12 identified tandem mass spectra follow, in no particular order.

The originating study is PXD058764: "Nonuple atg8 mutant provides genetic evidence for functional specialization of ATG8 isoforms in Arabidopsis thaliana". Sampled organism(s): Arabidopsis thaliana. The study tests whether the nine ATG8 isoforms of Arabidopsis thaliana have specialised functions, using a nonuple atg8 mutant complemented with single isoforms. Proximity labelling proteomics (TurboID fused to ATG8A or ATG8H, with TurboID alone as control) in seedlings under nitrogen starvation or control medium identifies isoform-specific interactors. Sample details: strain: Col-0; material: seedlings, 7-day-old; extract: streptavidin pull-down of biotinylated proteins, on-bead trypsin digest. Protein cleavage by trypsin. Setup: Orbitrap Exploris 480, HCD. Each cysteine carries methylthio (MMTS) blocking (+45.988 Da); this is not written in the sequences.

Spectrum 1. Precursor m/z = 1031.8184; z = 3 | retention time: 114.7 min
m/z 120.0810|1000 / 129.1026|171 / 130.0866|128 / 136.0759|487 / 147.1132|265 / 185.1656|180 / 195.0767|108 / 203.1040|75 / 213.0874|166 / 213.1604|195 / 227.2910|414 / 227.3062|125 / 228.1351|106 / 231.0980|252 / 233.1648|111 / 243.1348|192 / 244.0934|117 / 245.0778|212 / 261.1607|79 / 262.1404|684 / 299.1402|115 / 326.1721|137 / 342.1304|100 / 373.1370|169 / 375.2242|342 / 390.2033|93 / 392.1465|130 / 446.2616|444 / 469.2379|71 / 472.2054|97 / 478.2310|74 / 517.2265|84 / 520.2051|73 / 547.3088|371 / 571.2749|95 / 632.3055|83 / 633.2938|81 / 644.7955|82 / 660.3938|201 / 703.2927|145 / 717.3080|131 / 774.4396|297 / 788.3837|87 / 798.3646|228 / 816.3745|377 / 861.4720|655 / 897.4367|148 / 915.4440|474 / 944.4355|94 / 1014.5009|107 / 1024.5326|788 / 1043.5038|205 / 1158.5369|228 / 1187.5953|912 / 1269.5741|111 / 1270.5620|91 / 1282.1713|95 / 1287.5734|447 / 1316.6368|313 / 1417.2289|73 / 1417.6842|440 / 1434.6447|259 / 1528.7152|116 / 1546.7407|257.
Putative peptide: VLGEGDSSAVQDEFLETEYYSNLTAIDK
Reliability: firm, 99%
Formula: C135H205N31O52
Calculated mass: 3092.4350 Da
Precursor mass error: -0.5 ppm
Intensity explained: 86%
Ion assignments: {"y1": 147.1132, "y2": 262.1404, "y3": 375.2242, "y4": 446.2616, "y5": 547.3088, "y6": 660.3938, "y7": 774.4396, "y8": 861.4720, "y9": 1024.5326, "y10": 1187.5953, "y11": 1316.6368, "y12": 1417.6842, "y13": 1546.7407, "b2": 213.1604, "b6": 571.2749, "b9": 816.3745, "b10": 915.4440, "b11": 1043.5038, "b12": 1158.5369, "b13": 1287.5734, "b14": 1434.6447, "y1-H2O": 129.1026, "y1-NH3": 130.0866, "y13-H2O": 1528.7152, "b9-H2O": 798.3646, "b10-H2O": 897.4367, "b13-H2O": 1269.5741, "a2": 185.1656, "a9": 788.3837, "int(ET-CO)": 203.1040, "int(ET-H2O)": 213.0874, "int(VQ)": 228.1351, "int(ET)": 231.0980, "int(FL-CO)": 233.1648, "int(LE)": 243.1348, "int(QD)": 244.0934, "int(DE)": 245.0778, "int(FL)": 261.1607, "int(QDE)": 373.1370, "int(EFL)": 390.2033, "int(DEF)": 392.1465, "int(VQDE)": 472.2054, "int(YSNL)": 478.2310, "int(QDEF)": 520.2051, "immonium F": 120.0810, "immonium Y": 136.0759}

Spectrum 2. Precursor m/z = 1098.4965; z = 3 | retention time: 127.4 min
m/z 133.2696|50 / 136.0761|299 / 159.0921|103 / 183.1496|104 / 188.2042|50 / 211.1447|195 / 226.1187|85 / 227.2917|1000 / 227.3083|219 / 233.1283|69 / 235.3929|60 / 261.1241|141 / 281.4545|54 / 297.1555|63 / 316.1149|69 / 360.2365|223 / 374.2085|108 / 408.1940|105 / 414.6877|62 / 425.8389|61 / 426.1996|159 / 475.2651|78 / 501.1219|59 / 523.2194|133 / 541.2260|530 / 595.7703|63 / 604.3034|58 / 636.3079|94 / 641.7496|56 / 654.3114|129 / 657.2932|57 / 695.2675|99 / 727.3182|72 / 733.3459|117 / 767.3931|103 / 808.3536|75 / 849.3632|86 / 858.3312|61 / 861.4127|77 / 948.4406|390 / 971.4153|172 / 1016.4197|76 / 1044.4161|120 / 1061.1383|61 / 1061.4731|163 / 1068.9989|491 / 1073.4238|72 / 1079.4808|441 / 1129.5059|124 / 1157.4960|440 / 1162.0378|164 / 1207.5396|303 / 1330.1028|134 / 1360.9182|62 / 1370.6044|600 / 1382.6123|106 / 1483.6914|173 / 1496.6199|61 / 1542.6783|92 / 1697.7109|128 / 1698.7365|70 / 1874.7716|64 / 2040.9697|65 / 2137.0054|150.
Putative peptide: LPYFDGDYWPGAAEDLIYQMSQEEDGRK
Reliability: firm, 99%
Formula: C148H209N35O49S
Calculated mass: 3292.4659 Da
Precursor mass error: +0.5 ppm
Intensity explained: 69%
Ion assignments: {"y3": 360.2365, "y4": 475.2651, "y5": 604.3034, "y6": 733.3459, "y7": 861.4127, "y8": 948.4406, "y9": 1079.4808, "y10": 1207.5396, "y11": 1370.6044, "y12": 1483.6914, "y19": 2137.0054, "y19++": 1068.9989, "y20++": 1162.0378, "b2": 211.1447, "b3": 374.2085, "b5": 636.3079, "b7": 808.3536, "b8": 971.4153, "b9": 1157.4960, "b12": 1382.6123, "b15": 1697.7109, "y9-H2O": 1061.4731, "a2": 183.1496, "a9": 1129.5059, "int(PGA)": 226.1187, "int(PY-CO)": 233.1283, "int(PY)": 261.1241, "int(PGAA)": 297.1555, "int(AED)": 316.1149, "int(PYF)": 408.1940, "int(PGAAE)": 426.1996, "int(PYFD)": 523.2194, "int(PGAAED)": 541.2260, "int(PYFDGD)": 695.2675, "immonium Y": 136.0761, "immonium W": 159.0921}

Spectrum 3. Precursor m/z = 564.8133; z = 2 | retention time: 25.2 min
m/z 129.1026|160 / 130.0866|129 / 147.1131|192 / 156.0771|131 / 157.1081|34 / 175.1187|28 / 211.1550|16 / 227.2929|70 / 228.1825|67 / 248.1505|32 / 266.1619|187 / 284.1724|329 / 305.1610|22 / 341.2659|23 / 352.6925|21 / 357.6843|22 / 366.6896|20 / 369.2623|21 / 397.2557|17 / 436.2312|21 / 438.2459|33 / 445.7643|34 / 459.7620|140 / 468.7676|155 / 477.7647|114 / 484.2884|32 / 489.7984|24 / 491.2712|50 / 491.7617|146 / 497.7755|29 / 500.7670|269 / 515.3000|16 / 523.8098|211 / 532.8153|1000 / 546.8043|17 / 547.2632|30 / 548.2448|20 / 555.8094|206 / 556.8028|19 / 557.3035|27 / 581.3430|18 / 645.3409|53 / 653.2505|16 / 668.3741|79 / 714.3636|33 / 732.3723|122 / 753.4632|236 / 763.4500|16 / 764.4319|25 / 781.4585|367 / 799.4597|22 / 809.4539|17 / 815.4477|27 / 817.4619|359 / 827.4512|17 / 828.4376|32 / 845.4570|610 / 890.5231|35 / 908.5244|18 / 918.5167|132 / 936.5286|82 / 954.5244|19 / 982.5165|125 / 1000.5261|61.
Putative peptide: RVLM[Oxidation]ESIHK
Reliability: firm, 99%
Formula: C48H85N15O14S
Calculated mass: 1127.6121 Da
Precursor mass error: -0.1 ppm
Intensity explained: 69%
Ion assignments: {"y1": 147.1131, "y2": 284.1724, "y3": 397.2557, "y4": 484.2884, "b3": 369.2623, "b5": 645.3409, "b6": 732.3723, "b6++": 366.6896, "b7": 845.4570, "b8": 982.5165, "b8++": 491.7617, "y1-H2O": 129.1026, "y1-NH3": 130.0866, "y2-H2O": 266.1619, "y7-CH4SO": 809.4539, "y8-CH4SO": 908.5244, "b5-CH4SO": 581.3430, "b6-CH4SO": 668.3741, "b6-H2O": 714.3636, "b6-H2O++": 357.6843, "b7-CH4SO": 781.4585, "b7-H2O": 827.4512, "b7-NH3": 828.4376, "b8-CH4SO": 918.5167, "a2": 228.1825, "a3": 341.2659, "a7": 817.4619, "a8": 954.5244, "precursor-CH4SO++": 532.8153, "precursor-H2O++": 555.8094}

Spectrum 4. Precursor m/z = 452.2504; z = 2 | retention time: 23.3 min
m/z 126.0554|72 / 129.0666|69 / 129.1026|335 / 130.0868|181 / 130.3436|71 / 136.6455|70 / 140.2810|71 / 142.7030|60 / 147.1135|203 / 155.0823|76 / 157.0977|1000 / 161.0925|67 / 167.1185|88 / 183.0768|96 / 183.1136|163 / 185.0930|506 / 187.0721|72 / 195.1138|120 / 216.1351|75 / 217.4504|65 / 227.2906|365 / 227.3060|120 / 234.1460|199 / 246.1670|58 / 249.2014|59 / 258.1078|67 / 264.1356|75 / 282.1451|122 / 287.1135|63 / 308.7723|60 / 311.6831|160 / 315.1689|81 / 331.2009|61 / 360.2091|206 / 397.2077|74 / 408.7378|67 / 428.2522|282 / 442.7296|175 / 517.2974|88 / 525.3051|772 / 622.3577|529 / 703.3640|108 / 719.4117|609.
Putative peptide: SPPPPPPSK
Reliability: firm, 99%
Formula: C42H66N10O12
Calculated mass: 902.4862 Da
Precursor mass error: +0.1 ppm
Intensity explained: 71%
Ion assignments: {"y1": 147.1135, "y2": 234.1460, "y3": 331.2009, "y4": 428.2522, "y5": 525.3051, "y6": 622.3577, "y6++": 311.6831, "y7": 719.4117, "y7++": 360.2091, "y8++": 408.7378, "b2": 185.0930, "b3": 282.1451, "y1-H2O": 129.1026, "y1-NH3": 130.0868, "y2-H2O": 216.1351, "b3-H2O": 264.1356, "a2": 157.0977, "int(PP-CO)": 167.1185, "int(PP)": 195.1138}

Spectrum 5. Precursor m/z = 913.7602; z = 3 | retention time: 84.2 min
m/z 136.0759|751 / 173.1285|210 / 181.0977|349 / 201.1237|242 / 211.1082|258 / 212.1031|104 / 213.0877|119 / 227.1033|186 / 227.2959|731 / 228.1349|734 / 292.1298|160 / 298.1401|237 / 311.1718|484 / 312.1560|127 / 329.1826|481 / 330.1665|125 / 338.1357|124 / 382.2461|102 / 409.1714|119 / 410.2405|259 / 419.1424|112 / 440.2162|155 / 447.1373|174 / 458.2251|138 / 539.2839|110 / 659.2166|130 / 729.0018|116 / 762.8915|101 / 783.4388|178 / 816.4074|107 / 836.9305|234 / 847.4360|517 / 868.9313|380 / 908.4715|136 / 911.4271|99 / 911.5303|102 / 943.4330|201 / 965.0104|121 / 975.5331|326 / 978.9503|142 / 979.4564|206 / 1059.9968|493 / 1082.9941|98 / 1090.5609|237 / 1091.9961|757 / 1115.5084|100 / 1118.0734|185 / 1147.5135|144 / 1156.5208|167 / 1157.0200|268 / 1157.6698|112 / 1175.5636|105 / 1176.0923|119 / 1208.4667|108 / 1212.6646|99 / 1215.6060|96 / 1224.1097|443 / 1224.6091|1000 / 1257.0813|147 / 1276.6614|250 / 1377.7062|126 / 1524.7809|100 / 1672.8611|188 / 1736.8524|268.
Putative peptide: VQTVEPEACPDFTSVDKPEIVM[Oxidation]SR
Reliability: firm, 98%
Formula: C116H187N29O41S3
Calculated mass: 2738.2601 Da
Precursor mass error: -0.5 ppm
Intensity explained: 63%
Ion assignments: {"y5++": 311.1718, "y7": 847.4360, "y8": 975.5331, "y9": 1090.5609, "y11": 1276.6614, "y12": 1377.7062, "y13": 1524.7809, "y13++": 762.8915, "y15": 1736.8524, "y15++": 868.9313, "y16++": 943.4330, "y17++": 978.9503, "y19++": 1091.9961, "y20++": 1156.5208, "b2": 228.1349, "b3": 329.1826, "y7-CH4SO": 783.4388, "y8-CH4SO": 911.5303, "y11-CH4SO": 1212.6646, "y15-CH4SO": 1672.8611, "y15-CH4SO++": 836.9305, "y16-CH4SO++": 911.4271, "y19-CH4SO++": 1059.9968, "y19-H2O++": 1082.9941, "y20-H2O++": 1147.5135, "b2-NH3": 211.1082, "b3-NH3": 312.1560, "b4-H2O": 410.2405, "b5-H2O": 539.2839, "int(TV-CO)": 173.1285, "int(TV)": 201.1237, "int(PD)": 213.0877, "int(EP)": 227.1033, "int(PEA)": 298.1401, "int(TVE)": 330.1665, "int(PEAC)": 447.1373, "int(QTVE)": 458.2251, "int(PEACPD)": 659.2166, "y17++ isotope": 979.4564, "y20++ isotope": 1157.0200}

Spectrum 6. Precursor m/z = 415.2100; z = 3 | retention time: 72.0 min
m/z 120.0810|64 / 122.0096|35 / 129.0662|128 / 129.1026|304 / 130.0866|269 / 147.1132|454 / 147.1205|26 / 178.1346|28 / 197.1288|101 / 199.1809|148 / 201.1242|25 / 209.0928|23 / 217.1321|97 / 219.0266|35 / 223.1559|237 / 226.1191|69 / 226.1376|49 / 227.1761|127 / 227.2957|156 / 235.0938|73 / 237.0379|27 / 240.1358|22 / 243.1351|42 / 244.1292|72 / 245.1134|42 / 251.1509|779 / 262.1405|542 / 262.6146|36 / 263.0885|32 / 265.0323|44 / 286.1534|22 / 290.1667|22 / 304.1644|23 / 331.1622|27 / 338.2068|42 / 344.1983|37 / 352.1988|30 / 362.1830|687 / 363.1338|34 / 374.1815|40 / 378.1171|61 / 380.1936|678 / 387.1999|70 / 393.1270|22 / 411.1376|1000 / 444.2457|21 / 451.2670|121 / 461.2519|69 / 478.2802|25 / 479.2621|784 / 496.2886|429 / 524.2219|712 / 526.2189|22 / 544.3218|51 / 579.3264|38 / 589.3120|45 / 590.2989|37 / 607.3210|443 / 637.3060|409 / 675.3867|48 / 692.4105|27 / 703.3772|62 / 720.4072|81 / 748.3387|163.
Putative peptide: HLEVQLLCDK
Reliability: firm, 99%
Formula: C53H90N14O16S2
Calculated mass: 1242.6101 Da
Precursor mass error: -1.5 ppm
Intensity explained: 84%
Ion assignments: {"y1": 147.1132, "y2": 262.1405, "y3": 411.1376, "y4": 524.2219, "y4++": 262.6146, "y5": 637.3060, "b2": 251.1509, "b3": 380.1936, "b4": 479.2621, "b4++": 240.1358, "b5": 607.3210, "b5++": 304.1644, "b6": 720.4072, "y1-H2O": 129.1026, "y1-NH3": 130.0866, "y2-H2O": 244.1292, "y2-NH3": 245.1134, "y3-H2O": 393.1270, "y6-NH3": 748.3387, "y6-H2O++": 374.1815, "b3-H2O": 362.1830, "b4-H2O": 461.2519, "b5-H2O": 589.3120, "b5-NH3": 590.2989, "b6-NH3": 703.3772, "a2": 223.1559, "a3": 352.1988, "a4": 451.2670, "a5": 579.3264, "a6": 692.4105, "int(LL-CO)": 199.1809, "int(LL)": 227.1761, "int(LC-CO)": 235.0938, "int(CD-CO)": 237.0379, "int(LE)": 243.1351, "int(LC)": 263.0885, "int(CD)": 265.0323, "int(LCD)": 378.1171}

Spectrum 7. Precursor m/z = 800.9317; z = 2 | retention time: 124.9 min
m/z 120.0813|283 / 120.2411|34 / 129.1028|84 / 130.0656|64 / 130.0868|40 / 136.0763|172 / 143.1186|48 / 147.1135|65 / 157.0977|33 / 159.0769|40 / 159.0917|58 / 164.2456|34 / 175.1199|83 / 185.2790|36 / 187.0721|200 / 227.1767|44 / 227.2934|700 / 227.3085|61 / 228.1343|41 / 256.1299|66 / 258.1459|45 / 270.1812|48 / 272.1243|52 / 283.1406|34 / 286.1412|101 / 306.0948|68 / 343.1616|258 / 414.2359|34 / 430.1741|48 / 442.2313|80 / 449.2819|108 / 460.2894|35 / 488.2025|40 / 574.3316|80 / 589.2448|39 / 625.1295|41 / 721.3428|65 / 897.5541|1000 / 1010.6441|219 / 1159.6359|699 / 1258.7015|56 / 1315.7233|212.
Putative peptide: DAVGVCLPLINATIR
Reliability: firm, 99%
Formula: C69H121N19O20S2
Calculated mass: 1599.8477 Da
Precursor mass error: +0.7 ppm
Intensity explained: 63%
Ion assignments: {"y1": 175.1199, "y4": 460.2894, "y5": 574.3316, "y8": 897.5541, "y8++": 449.2819, "y9": 1010.6441, "y10": 1159.6359, "y11": 1258.7015, "y12": 1315.7233, "b2": 187.0721, "b3": 286.1412, "b4": 343.1616, "b5": 442.2313, "a2": 159.0769, "a3": 258.1459, "a5": 414.2359, "int(VG-CO)": 129.1028, "int(VG)": 157.0977, "int(LI)": 227.1767, "int(IN)": 228.1343, "int(GVC)": 306.0948}

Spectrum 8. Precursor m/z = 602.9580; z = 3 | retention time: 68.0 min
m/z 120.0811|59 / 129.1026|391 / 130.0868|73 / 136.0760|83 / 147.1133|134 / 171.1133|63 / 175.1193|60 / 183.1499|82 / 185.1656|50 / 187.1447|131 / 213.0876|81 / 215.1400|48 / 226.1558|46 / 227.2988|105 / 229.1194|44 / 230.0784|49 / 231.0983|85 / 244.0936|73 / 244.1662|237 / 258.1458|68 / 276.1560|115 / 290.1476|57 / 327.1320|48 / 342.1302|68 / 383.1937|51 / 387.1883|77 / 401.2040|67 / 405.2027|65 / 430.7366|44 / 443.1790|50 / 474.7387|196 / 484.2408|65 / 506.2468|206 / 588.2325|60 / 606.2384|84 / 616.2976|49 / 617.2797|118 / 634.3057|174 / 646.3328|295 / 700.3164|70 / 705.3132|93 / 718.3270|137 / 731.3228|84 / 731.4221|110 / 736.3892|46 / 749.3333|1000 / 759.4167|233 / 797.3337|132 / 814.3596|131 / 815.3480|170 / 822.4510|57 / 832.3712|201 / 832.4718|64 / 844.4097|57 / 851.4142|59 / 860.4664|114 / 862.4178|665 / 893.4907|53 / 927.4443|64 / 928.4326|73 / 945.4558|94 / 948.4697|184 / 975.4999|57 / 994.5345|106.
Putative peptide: IGTETTDNLLDQTEEK
Reliability: firm, 99%
Formula: C74H123N19O33
Calculated mass: 1805.8531 Da
Precursor mass error: -0.5 ppm
Intensity explained: 64%
Ion assignments: {"y1": 147.1133, "y2": 276.1560, "y3": 405.2027, "y4": 506.2468, "y5": 634.3057, "y6": 749.3333, "y7": 862.4178, "y8": 975.4999, "b2": 171.1133, "b4": 401.2040, "b7": 718.3270, "b8": 832.3712, "b9": 945.4558, "y1-H2O": 129.1026, "y1-NH3": 130.0868, "y2-H2O": 258.1458, "y3-H2O": 387.1883, "y5-H2O": 616.2976, "y5-NH3": 617.2797, "y6-H2O": 731.3228, "y7-H2O": 844.4097, "b4-H2O": 383.1937, "b5-H2O": 484.2408, "b7-H2O": 700.3164, "b8-H2O": 814.3596, "b8-NH3": 815.3480, "b9-H2O": 927.4443, "b9-NH3": 928.4326, "a3": 244.1662, "int(TE-H2O)": 213.0876, "int(LD)": 229.1194, "int(DN)": 230.0784, "int(TE)": 231.0983, "int(DQ)": 244.0936}

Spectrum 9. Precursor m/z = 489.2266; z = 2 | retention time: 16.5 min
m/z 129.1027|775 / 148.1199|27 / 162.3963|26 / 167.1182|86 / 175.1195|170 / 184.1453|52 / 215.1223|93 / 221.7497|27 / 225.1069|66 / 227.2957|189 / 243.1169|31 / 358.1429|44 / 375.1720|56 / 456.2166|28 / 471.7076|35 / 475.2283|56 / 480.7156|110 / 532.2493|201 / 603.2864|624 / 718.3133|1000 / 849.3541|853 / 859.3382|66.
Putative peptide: KMDAGGNER
Reliability: firm, 99%
Formula: C37H64N14O15S
Calculated mass: 976.4396 Da
Precursor mass error: -1.0 ppm
Intensity explained: 68%
Ion assignments: {"y1": 175.1195, "y4": 475.2283, "y5": 532.2493, "y6": 603.2864, "y7": 718.3133, "y8": 849.3541, "b3": 375.1720, "b2-NH3": 243.1169, "b3-NH3": 358.1429, "precursor-NH3++": 480.7156}

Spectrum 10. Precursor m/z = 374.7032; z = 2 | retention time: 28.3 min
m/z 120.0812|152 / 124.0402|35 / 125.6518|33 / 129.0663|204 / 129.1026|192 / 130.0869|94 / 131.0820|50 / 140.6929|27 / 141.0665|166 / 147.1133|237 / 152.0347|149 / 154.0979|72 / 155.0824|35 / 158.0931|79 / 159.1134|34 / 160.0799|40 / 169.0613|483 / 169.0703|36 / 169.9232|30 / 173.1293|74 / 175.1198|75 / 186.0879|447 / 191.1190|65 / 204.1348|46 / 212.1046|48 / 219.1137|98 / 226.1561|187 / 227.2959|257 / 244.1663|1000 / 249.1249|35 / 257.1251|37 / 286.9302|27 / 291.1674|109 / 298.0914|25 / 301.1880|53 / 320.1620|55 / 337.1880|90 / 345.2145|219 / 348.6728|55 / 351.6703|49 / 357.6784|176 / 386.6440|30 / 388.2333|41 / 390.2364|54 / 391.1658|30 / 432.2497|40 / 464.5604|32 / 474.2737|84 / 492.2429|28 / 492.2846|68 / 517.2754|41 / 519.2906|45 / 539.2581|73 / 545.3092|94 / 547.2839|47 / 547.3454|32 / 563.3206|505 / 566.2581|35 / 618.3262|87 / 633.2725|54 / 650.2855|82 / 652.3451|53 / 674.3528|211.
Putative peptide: GQAFTPK
Reliability: good, 95%
Formula: C34H53N9O10
Calculated mass: 747.3915 Da
Precursor mass error: +0.4 ppm
Intensity explained: 62%
Ion assignments: {"y1": 147.1133, "y2": 244.1663, "y3": 345.2145, "y4": 492.2846, "y5": 563.3206, "b2": 186.0879, "b3": 257.1251, "y1-H2O": 129.1026, "y1-NH3": 130.0869, "y2-H2O": 226.1561, "y4-H2O": 474.2737, "y5-H2O": 545.3092, "y6-NH3": 674.3528, "y6-H2O++": 337.1880, "b2-NH3": 169.0613, "a2": 158.0931, "int(AF-CO)": 191.1190, "int(AF)": 219.1137, "int(FT)": 249.1249, "int(AFT)": 320.1620, "immonium F": 120.0812}

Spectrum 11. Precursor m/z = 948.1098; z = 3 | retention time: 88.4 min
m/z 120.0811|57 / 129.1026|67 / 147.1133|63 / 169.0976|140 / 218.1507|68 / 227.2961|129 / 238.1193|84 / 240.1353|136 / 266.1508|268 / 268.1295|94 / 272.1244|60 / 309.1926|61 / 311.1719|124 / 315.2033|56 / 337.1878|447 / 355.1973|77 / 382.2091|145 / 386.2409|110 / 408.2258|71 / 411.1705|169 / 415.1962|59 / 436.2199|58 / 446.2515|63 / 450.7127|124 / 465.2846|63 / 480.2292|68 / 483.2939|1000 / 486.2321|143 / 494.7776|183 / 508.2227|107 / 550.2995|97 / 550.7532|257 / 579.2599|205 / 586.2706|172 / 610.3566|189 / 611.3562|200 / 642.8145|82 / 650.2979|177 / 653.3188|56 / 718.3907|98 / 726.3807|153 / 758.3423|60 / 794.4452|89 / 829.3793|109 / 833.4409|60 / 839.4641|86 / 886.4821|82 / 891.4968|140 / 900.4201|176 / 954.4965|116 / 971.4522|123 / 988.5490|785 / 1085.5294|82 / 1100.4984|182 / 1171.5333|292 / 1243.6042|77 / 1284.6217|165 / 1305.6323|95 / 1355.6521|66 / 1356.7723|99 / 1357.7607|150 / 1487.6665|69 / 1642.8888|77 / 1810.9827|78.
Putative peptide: RESQEQAAAEAIADEASMDIDGAPPAAK
Reliability: firm, 99%
Formula: C116H188N34O47S
Calculated mass: 2841.3087 Da
Precursor mass error: -0.4 ppm
Intensity explained: 56%
Ion assignments: {"y1": 147.1133, "y2": 218.1507, "y4": 386.2409, "y5": 483.2939, "y7": 611.3562, "y8": 726.3807, "y9": 839.4641, "y10": 954.4965, "y11": 1085.5294, "y13": 1243.6042, "y15": 1487.6665, "b6": 758.3423, "b7": 829.3793, "b7++": 415.1962, "b8": 900.4201, "b8++": 450.7127, "b9": 971.4522, "b9++": 486.2321, "b10": 1100.4984, "b10++": 550.7532, "b11": 1171.5333, "b11++": 586.2706, "b12": 1284.6217, "b12++": 642.8145, "b13": 1355.6521, "y1-H2O": 129.1026, "int(AP)": 169.0976, "int(PAA)": 240.1353, "int(APP)": 266.1508, "int(AAE)": 272.1244, "int(APPA)": 337.1878}

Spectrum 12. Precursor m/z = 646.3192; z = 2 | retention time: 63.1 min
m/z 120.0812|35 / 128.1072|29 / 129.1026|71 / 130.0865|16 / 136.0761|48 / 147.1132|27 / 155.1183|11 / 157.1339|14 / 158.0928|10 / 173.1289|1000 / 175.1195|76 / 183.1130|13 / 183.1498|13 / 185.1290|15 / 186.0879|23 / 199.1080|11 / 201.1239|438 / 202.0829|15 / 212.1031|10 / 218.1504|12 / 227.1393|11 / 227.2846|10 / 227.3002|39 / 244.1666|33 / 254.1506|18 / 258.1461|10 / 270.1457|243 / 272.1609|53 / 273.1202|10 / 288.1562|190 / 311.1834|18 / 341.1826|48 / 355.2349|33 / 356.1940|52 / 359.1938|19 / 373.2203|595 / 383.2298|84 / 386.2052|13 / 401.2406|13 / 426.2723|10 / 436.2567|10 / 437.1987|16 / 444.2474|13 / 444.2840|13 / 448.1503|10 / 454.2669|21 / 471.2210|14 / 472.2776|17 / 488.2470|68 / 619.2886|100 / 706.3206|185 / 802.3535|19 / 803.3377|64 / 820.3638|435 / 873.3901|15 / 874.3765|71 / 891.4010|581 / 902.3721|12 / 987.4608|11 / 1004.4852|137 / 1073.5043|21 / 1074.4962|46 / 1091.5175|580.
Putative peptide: SISLANSMDPTR
Reliability: firm, 99%
Formula: C52H90N16O20S
Calculated mass: 1290.6238 Da
Precursor mass error: +0.0 ppm
Intensity explained: 91%
Ion assignments: {"y1": 175.1195, "y3": 373.2203, "y4": 488.2470, "y5": 619.2886, "y6": 706.3206, "y7": 820.3638, "y8": 891.4010, "y9": 1004.4852, "y10": 1091.5175, "b2": 201.1239, "b3": 288.1562, "b4": 401.2406, "b5": 472.2776, "y1-NH3": 158.0928, "y3-NH3": 356.1940, "y4-NH3": 471.2210, "y7-H2O": 802.3535, "y7-NH3": 803.3377, "y8-H2O": 873.3901, "y8-NH3": 874.3765, "y8-H2O++": 437.1987, "y9-NH3": 987.4608, "y10-H2O": 1073.5043, "y10-NH3": 1074.4962, "b2-H2O": 183.1130, "b3-H2O": 270.1457, "b4-H2O": 383.2298, "b5-H2O": 454.2669, "a2": 173.1289, "a5": 444.2840, "int(LA-CO)": 157.1339, "int(LA)": 185.1290, "int(AN)": 186.0879, "int(PT)": 199.1080, "int(NS)": 202.0829, "int(SLA-H2O)": 254.1506, "int(SLA)": 272.1609, "int(ANS)": 273.1202, "int(SLAN)": 386.2052, "int(NSMD)": 448.1503}